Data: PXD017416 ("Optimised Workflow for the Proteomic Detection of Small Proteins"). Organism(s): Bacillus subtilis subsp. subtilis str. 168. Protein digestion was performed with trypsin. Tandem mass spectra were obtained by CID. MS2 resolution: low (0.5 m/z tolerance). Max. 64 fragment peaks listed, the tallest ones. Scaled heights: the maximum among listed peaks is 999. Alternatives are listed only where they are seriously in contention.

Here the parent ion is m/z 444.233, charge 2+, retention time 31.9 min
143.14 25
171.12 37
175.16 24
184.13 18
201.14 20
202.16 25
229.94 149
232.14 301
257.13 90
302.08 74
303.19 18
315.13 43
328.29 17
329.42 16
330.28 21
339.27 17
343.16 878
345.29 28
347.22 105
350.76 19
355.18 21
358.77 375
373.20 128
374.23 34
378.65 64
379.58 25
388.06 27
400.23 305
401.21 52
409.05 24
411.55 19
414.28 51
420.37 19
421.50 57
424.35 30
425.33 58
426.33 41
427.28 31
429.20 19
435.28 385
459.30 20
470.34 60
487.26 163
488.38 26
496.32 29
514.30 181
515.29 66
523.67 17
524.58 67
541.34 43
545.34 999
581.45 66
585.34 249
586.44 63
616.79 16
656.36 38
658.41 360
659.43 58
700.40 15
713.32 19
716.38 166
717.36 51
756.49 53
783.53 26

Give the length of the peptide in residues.
It contains 8 residues.

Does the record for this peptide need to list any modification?
None to report.

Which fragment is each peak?
175.16 y(1) | 202.16 a(2) | 229.94 b(2) | 232.14 y(2) | 315.13 a(3) | 343.16 b(3) | 347.22 y(3) | 414.28 a(4) | 435.28 parent-H2O++ | 541.34 b(5) | 545.34 y(5) | 656.36 b(6) | 658.41 y(6) | 659.43 y(6) isotope | 713.32 b(7) | 756.49 y(7)-NH3

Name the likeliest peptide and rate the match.
NDIVVDGR
Match confidence: 95%

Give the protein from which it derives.
Lipoate-protein ligase LplJ (lplJ, O07608), residues 123 to 130.

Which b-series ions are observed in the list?
b2, b3, b5, b6 and b7.